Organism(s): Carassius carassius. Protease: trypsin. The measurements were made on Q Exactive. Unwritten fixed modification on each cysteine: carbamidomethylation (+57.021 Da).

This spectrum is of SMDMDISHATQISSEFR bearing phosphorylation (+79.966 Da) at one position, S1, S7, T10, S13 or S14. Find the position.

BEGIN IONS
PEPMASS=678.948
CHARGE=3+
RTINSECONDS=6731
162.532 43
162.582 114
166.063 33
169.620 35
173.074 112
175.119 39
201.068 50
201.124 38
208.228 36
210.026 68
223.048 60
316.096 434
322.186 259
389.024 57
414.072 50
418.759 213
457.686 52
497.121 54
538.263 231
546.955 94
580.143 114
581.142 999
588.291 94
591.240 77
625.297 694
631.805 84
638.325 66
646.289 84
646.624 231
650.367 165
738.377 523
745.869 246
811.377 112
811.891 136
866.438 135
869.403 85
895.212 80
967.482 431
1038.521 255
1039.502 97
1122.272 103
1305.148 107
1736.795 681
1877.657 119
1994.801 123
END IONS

S[+79.9663]MDMDISHATQISSEFR, with S1 as the site. The fragment evidence, y13++ at 745.869, y14++ at 811.377 and y15+ at 1736.795, agrees with S1 but not with S7. Putting the modification on S1 matches y8+ at 967.482, y9+ at 1038.521 and y15+ at 1736.795; putting it on T10 does not. The observation of y5+ at 625.297, y6+ at 738.377 and y15+ at 1736.795 is consistent with S1 and inconsistent with S13.

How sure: 0.99
Marked peaks: y5+ 625.297 | y15+ 1736.795 | y6+ 738.377 | b3-H3PO4+ 316.096 | y8+ 967.482 | y2+ 322.186 | y9+ 1038.521 | y13++ 745.869 | y4+ 538.263 | y7+ 866.438 | y14++ 811.377 | y10++ 588.291 | precursor-H3PO4+++ 646.289 | y11++ 631.805 | b2-H3PO4+ 201.068 | b3+ 414.072 | y1+ 175.119 | int IS 201.124